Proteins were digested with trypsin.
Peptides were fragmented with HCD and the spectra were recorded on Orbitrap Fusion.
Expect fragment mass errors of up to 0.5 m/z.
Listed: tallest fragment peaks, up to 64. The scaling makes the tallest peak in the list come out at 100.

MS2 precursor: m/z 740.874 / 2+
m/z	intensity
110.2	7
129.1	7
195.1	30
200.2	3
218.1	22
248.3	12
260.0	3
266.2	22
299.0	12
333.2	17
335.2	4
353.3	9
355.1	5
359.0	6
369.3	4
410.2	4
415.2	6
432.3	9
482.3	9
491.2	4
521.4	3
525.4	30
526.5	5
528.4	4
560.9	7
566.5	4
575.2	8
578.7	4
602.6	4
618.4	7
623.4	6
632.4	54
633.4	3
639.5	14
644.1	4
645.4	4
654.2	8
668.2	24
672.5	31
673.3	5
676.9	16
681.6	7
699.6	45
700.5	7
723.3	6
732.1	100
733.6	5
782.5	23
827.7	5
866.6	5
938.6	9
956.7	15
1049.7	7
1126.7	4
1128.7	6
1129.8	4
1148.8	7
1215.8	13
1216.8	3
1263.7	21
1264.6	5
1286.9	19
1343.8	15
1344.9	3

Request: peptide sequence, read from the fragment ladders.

Charge 2+ and m/z 740.874 put the neutral mass of the precursor at 1479.733 Da.

y ions read from the C-terminal end; the starting point is water plus a proton (19.018):
y2 218.1: +199.1 = a gap consistent with A + K/Q
y3 333.2: +115.1 = D
y4 432.3: +99.1 = V
y ion 699.6: +267.3 = a gap, left open
y ion 827.7: +128.1 = K/Q
y ion 956.7: +129.0 = E
y ion 1128.7: +172.0 = a gap consistent with A + T, or D + G
y ion 1215.8: +87.1 = S
y ion 1286.9: +71.1 = A
y ion 1343.8: +56.9 = G
Delta mass, final y ion to intact peptide (MH+): 136.9 = H

b ladder (N-terminus first), start = proton (1.007):
b2 195.1: +194.1 = a gap consistent with G + H, or P + P
b3 266.2: +71.1 = A
b4 353.3: +87.1 = S
b5 410.2: +56.9 = G
b6 525.4: +115.2 = D
b8 782.5: +257.1 = a gap consistent with A + W, or C(+57.02) + P, or E + K/Q, or R + T
b ion 1049.7: +267.2 = a gap, left open
b ion 1148.8: +99.1 = V
b ion 1263.7: +114.9 = D
From the end of the b ladder to the whole peptide (MH+, less water): 199.0 = a gap consistent with A + K/Q

Together the steps give HGASGDE(K/Q)[267.2 Da]VD[199.1 Da], with each open stretch written as its mass.

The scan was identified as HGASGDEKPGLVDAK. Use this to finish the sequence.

PGL weighs 267.158, for the gap of 267.2.
AK weighs 199.132, for the gap of 199.1.
The whole peptide comes to 1479.732 Da, against 1479.733 measured.

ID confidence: secure, 99%
Fragment ions: y2 = 218.1; y3 = 333.2; y4 = 432.3; y7 = 699.6; y8 = 827.7; y9 = 956.7; y11 = 1128.7; y12 = 1215.8; y13 = 1286.9; y13^2 = 644.1; y14 = 1343.8; y14^2 = 672.5; b2 = 195.1; b3 = 266.2; b4 = 353.3; b5 = 410.2; b6 = 525.4; b8 = 782.5; b11 = 1049.7; b12 = 1148.8; b13 = 1263.7; b13^2 = 632.4; b14^2 = 668.2; y1-H2O = 129.1; y2-H2O = 200.2; y5-NH3 = 528.4; y7-H2O = 681.6; y9-H2O = 938.6; b3-H2O = 248.3; b4-H2O = 335.2; p-H2O^2 = 732.1; b6+i = 526.5; y7+i = 700.5; y11+i = 1129.8; y12+i = 1216.8; b13+i = 1264.6; y14+i = 1344.9